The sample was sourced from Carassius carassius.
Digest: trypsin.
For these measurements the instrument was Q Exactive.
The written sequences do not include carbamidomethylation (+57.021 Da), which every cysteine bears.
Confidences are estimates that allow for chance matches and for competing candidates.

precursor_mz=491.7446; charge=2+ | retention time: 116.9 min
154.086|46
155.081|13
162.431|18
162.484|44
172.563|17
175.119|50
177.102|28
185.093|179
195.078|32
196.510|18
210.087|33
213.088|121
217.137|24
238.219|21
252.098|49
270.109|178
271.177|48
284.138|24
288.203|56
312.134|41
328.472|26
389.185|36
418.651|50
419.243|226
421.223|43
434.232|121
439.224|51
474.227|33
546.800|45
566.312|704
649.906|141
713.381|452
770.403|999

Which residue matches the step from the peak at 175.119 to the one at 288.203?
Observed difference: 113.084. Matching residue: leucine or isoleucine (L/I). Residue mass: 113.084.

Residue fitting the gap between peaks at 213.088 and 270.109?
The two peaks differ by 57.021; this matches glycine (G), residue mass 57.021.

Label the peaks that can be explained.
155.081	int. PG
175.119	y1
185.093	a2
195.078	b2-H2O
213.088	b2
252.098	b3-H2O
270.109	b3
271.177	y2-NH3
288.203	y2
419.243	y3
434.232	y7++
566.312	y4
713.381	y5
770.403	y6

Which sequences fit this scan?
DPGFFMLR (0.99)

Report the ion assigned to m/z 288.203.
m/z 288.203 is assigned as y2, that is, the last 2 residues (LR), charge 1+.

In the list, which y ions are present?
y1, y2, y3, y4, y5, y6 and y7.